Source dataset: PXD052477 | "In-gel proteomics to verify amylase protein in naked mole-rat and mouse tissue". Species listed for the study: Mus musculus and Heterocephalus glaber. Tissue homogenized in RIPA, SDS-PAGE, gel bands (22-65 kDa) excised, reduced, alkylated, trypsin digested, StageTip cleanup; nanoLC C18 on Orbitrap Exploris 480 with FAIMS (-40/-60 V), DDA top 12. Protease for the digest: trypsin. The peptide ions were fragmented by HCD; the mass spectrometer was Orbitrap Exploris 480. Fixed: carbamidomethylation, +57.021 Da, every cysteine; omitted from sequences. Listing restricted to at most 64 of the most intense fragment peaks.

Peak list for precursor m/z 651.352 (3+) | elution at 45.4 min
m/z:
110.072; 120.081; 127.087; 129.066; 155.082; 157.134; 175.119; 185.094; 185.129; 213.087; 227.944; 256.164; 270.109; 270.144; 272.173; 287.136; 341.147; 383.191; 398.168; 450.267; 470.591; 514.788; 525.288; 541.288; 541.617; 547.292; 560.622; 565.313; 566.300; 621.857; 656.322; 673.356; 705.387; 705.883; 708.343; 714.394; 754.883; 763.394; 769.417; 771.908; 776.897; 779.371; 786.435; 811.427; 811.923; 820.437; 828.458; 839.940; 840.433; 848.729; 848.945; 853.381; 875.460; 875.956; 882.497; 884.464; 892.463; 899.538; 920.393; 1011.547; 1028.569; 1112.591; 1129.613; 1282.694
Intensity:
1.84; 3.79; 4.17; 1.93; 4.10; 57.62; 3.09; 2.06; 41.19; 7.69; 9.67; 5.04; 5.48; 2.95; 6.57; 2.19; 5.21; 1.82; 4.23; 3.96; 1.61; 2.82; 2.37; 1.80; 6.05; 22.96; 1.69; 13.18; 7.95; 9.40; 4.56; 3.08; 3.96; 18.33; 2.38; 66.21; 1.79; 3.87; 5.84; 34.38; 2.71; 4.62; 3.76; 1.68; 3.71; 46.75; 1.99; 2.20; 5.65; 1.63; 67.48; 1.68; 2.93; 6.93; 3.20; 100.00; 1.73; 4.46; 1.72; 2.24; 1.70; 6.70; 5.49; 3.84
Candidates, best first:
* ALAGPDQGITEILMNRPR: 99%
PTMs: none
Theoretical neutral mass: 1951.0309 Da
Bonds covered: 13 of 17
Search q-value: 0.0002
Residues the ladder does not order: A1-L2, Q7-G8, M14-R16
Ion assignments: 127.087 [internal GP-CO]; 129.066 [internal AG]; 155.082 [internal GP]; 157.134 [a2]; 175.119 [y1]; 185.094 [internal PD-CO]; 185.129 [b2]; 213.087 [internal PD]; 256.164 [b3]; 270.109 [internal GPD]; 272.173 [y2]; 341.147 [internal PDQ]; 398.168 [internal GPDQ]; 450.267 [y7^2]; 514.788 [y8^2]; 525.288 [y4-NH3]; 565.313 [y9^2]; 566.300 [y15^3]; 621.857 [y10^2]; 673.356 [y5]; 705.387 [y12-H2O^2]; 705.883 [y12-NH3^2]; 714.394 [y12^2]; 763.394 [y13-NH3^2]; 769.417 [y6-NH3]; 771.908 [y13^2]; 786.435 [y6]; 811.427 [y14-H2O^2]; 811.923 [y14-NH3^2]; 820.437 [y14^2]; 839.940 [y15-H2O^2]; 840.433 [y15-NH3^2]; 848.945 [y15^2]; 875.460 [y16-H2O^2]; 875.956 [y16-NH3^2]; 882.497 [y7-NH3]; 884.464 [y16^2]; 1011.547 [y8-NH3]; 1028.569 [y8]; 1112.591 [y9-NH3]; 1129.613 [y9]; 1282.694 [y11-NH3]